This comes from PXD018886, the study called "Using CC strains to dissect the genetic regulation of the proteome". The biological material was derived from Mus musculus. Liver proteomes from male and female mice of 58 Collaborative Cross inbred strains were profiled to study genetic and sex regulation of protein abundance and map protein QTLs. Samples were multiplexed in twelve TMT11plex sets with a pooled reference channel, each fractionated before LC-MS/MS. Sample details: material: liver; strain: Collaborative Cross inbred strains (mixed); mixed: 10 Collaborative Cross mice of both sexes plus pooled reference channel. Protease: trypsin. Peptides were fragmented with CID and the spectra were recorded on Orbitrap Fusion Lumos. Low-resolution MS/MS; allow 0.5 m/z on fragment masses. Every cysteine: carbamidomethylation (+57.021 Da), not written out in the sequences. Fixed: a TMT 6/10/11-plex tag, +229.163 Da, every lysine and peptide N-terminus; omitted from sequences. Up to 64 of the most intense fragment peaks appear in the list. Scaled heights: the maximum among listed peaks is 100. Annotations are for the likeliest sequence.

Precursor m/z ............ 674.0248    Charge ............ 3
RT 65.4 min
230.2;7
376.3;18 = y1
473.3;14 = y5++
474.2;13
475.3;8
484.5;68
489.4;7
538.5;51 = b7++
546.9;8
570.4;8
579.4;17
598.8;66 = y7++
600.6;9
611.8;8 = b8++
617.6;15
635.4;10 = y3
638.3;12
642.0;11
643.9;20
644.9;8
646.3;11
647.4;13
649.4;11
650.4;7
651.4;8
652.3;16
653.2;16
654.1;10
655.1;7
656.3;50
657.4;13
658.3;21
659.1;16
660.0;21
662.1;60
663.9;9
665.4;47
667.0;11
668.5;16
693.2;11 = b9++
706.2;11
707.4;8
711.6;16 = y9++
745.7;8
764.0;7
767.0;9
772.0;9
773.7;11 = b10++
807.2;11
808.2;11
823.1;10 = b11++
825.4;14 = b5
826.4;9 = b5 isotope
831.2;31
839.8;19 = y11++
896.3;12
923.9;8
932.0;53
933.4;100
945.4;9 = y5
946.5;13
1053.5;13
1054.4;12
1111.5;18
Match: IQQPELDFYCVK plus a sodium ion in place of a proton (+21.982 Da), site not determined
Match probability: 0.90